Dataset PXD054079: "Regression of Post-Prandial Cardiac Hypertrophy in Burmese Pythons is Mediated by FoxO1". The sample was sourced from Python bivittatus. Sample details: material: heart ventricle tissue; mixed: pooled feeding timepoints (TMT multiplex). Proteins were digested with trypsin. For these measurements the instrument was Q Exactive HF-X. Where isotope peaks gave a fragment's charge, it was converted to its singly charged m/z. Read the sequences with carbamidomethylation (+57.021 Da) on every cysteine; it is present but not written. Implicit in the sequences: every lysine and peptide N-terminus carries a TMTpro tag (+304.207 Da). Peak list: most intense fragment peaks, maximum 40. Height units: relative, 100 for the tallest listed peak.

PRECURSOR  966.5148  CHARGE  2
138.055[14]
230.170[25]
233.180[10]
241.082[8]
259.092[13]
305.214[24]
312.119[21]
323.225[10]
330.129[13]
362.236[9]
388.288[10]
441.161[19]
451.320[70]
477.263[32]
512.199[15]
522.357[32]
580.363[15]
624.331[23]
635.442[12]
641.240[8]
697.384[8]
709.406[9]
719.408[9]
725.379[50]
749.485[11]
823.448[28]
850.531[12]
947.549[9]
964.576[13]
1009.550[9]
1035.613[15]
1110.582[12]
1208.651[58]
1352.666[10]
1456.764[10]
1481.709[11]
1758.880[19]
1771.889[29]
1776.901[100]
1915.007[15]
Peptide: GDFTPTSVNEEK, near certain
Molecular formula: C72[13C]14H136N16[15N]4O29
Theoretical neutral mass: 1931.0133 Da
Precursor mass error: +0.9 ppm
Order not fixed by the main ion series: P5-T6, S7-V8
Peak identities: 451.320 = y1 +K | 580.363 = y2 +E | 709.406 = y3 +E | 823.448 = y4 +N | 1009.550 = y6 +SV | 362.236 = b1 +G | 477.263 = b2 +D | 624.331 = b3 +F | 725.379 = b4 +T | 1352.666 = b10 | 1481.709 = b11 +E | 697.384 = a4 | 305.214 = intact tag